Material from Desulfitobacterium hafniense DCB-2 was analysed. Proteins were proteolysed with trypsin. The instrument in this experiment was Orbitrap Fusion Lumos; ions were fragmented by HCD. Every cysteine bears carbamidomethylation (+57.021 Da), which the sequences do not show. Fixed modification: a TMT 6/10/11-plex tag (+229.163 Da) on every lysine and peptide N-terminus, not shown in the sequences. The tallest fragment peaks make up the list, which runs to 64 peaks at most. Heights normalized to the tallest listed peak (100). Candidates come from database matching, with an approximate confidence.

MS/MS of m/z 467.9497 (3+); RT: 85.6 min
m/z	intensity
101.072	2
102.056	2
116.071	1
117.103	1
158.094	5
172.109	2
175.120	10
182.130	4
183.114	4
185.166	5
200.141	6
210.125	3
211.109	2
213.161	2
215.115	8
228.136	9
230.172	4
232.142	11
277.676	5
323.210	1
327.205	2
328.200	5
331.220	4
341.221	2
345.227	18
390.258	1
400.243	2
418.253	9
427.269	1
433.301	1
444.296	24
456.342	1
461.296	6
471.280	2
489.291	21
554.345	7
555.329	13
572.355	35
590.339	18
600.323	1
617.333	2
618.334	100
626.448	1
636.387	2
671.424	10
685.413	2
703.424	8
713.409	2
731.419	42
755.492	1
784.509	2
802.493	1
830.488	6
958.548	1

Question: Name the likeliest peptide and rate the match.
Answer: {"TSAELVQVIGR": 0.99}

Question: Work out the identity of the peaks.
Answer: y(1) = 175.120; y(2) = 232.142; y(3) = 345.227; y(4) = 444.296; y(5) = 572.355; y(6) = 671.424; y(7) = 784.509; b(1) = 331.220; b(2) = 418.253; b(3) = 489.291; b(4) = 618.334; b(5) = 731.419; b(6) = 830.488; b(7) = 958.548; y(1)-NH3 = 158.094; y(2)-NH3 = 215.115; y(3)-NH3 = 328.200; y(4)-NH3 = 427.269; y(5)-NH3 = 555.329; b(2)-H2O = 400.243; b(3)-H2O = 471.280; b(4)-H2O = 600.323; b(5)-H2O = 713.409; a(2) = 390.258; a(3) = 461.296; a(4) = 590.339; a(5) = 703.424; a(6) = 802.493; internal LV-CO = 185.166; internal VQ-CO = 200.141; internal LV = 213.161; internal VQ = 228.136; internal VQV = 327.205; internal LVQ = 341.221; immonium Q = 101.072; immonium E = 102.056; tag ion = 230.172

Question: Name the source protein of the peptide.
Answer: CRM domain-containing protein (Dhaf_4333, B8FUR8), residues 69 to 79.

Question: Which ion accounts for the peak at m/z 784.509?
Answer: Ion y(7) is the peak at m/z 784.509: the last 7 residues (LVQVIGR), charge 1+.

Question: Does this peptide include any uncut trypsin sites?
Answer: No.

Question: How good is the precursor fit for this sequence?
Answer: With a calculated m/z of 467.9469, the error comes to +5.9 ppm.